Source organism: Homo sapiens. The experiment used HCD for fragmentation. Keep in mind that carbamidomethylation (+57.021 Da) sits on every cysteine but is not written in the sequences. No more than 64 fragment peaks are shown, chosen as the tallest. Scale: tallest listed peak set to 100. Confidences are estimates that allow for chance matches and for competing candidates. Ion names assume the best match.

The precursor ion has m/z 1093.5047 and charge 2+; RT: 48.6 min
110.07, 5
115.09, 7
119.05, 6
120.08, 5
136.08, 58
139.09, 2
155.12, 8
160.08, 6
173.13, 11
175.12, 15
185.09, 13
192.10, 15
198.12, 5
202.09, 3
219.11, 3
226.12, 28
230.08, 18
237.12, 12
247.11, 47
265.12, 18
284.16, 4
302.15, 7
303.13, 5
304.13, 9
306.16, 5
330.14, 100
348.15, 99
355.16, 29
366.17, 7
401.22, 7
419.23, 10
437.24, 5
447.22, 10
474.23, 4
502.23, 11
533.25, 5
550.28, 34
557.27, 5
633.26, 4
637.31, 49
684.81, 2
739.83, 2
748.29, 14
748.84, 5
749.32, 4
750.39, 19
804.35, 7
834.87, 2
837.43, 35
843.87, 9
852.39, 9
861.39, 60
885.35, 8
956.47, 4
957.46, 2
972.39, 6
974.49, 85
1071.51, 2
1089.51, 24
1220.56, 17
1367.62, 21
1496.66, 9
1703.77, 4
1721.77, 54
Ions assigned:
| m/z | ion |
|---|---|
| 175.12 | y1 |
| 306.16 | y2 |
| 550.28 | y4 |
| 637.31 | y5 |
| 750.39 | y6 |
| 837.43 | y7 |
| 974.49 | y8 |
| 1089.51 | y9 |
| 1220.56 | y10 |
| 1367.62 | y11 |
| 1496.66 | y12 |
| 748.84 | y12++ |
| 1721.77 | y14 |
| 861.39 | y14++ |
| 265.12 | b2 |
| 366.17 | b3 |
| 533.25 | y4-NH3 |
| 956.47 | y8-H2O |
| 957.46 | y8-NH3 |
| 1071.51 | y9-H2O |
| 739.83 | y12-H2O++ |
| 804.35 | y13-NH3++ |
| 1703.77 | y14-H2O |
| 852.39 | y14-H2O++ |
| 247.11 | b2-H2O |
| 348.15 | b3-H2O |
| 447.22 | b4-H2O |
| 237.12 | a2 |
| 185.09 | int. SP |
| 198.12 | int. PQ-CO |
| 226.12 | int. PQ |
| 355.16 | int. PQE |
| 502.23 | int. PQEF |
| 633.26 | int. PQEFM |
| 748.29 | int. PQEFMD |
| 110.07 | H immonium |
| 120.08 | F immonium |
| 136.08 | Y immonium |
Possible sequences:
1. YTTVPQEFMDHSISPFMR - 0.99
Modified residues: none
Elemental formula: C98H144N24O29S2
Precursor error: -1.1 ppm
Taxon: Homo sapiens
Precursor neutral mass: 2184.995 Da